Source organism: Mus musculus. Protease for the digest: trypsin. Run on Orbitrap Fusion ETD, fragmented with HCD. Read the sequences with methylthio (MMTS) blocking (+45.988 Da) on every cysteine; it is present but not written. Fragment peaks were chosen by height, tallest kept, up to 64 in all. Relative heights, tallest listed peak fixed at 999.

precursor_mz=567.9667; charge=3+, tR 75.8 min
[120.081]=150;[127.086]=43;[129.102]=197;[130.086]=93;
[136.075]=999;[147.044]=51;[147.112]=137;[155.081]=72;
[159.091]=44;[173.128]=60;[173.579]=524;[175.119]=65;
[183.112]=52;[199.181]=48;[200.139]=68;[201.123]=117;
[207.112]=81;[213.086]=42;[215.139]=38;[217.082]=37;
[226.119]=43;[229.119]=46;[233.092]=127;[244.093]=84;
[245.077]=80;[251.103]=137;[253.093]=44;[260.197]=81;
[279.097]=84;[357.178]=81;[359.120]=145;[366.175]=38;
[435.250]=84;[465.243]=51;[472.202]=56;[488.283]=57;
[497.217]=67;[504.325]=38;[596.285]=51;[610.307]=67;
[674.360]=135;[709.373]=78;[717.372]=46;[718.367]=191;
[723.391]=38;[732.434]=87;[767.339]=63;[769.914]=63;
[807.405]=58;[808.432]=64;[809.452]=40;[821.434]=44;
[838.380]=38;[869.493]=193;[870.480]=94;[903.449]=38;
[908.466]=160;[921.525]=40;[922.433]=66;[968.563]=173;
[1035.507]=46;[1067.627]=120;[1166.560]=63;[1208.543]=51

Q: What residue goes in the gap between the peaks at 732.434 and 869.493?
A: It works out to 137.059, which fits histidine (H) (residue mass 137.059).

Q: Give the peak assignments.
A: y1-18 129.102, y1-17 130.086, Y immonium 136.075, y1 147.112, a2 251.103, y2 260.197, b2 279.097, int. ENL 357.178, int. DEN 359.120, int. HDI 366.175, y7^2 435.250, int. VHDI 465.243, int. DENL 472.202, int. HDIM 497.217, y4 504.325, y6 732.434, y13^2 769.914, y7 869.493, y8 968.563, y9 1067.627

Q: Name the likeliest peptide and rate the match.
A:
* YDENLVVHDIMLLK (99%)

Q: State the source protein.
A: Chymase (Cma1, P21844), residues 102 to 115.